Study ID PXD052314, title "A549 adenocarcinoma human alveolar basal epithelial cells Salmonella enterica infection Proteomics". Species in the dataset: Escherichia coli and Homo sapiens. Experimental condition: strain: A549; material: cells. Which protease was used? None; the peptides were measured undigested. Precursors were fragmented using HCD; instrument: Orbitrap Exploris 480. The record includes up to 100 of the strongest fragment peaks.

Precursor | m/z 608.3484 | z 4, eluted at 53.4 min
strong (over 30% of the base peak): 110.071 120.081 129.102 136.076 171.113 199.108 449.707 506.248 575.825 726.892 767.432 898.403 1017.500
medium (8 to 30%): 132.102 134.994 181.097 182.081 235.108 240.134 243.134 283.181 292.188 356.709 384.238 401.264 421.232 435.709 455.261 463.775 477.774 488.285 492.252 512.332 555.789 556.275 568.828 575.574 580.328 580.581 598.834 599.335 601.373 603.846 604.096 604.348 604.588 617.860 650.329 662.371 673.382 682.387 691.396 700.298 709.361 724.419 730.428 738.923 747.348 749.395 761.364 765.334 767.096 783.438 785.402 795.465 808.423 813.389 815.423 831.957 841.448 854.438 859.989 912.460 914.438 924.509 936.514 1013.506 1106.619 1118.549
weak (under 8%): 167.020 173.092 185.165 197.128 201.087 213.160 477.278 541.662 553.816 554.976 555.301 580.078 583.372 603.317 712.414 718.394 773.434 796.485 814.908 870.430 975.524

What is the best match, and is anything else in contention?
VRGAKAEEILEKGLKVREYEL (very strong, 99%)

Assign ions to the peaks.
m/z 120.081: b2-NH3++
m/z 132.102: y1
m/z 136.076: imm(Y)
m/z 243.134: y2-H2O
m/z 283.181: b6-H2O++
m/z 292.188: b6++
m/z 356.709: b7++
m/z 384.238: b4
m/z 421.232: b8++
m/z 455.261: y11+++
m/z 477.774: b9++
m/z 512.332: b5
m/z 541.662: b15+++
m/z 553.816: y9++
m/z 583.372: b6
m/z 598.834: b11++
m/z 599.335: b11++ isotope
m/z 603.846: precursor-H2O++++
m/z 604.096: precursor-NH3++++
m/z 604.348: precursor-NH3++++ isotope
m/z 617.860: y10++
m/z 673.382: y11-H2O++
m/z 682.387: y11++
m/z 691.396: b13++
m/z 709.361: y5
m/z 712.414: b7
m/z 738.923: y12++
m/z 767.096: b20+++
m/z 767.432: b20+++ isotope
m/z 795.465: y13++
m/z 808.423: y6
m/z 841.448: b8
m/z 859.989: y14++
m/z 924.509: y15++
m/z 936.514: y7
m/z 1106.619: y9

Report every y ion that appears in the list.
y1, y5, y6, y7, y9, y10, y11, y12, y13, y14 and y15.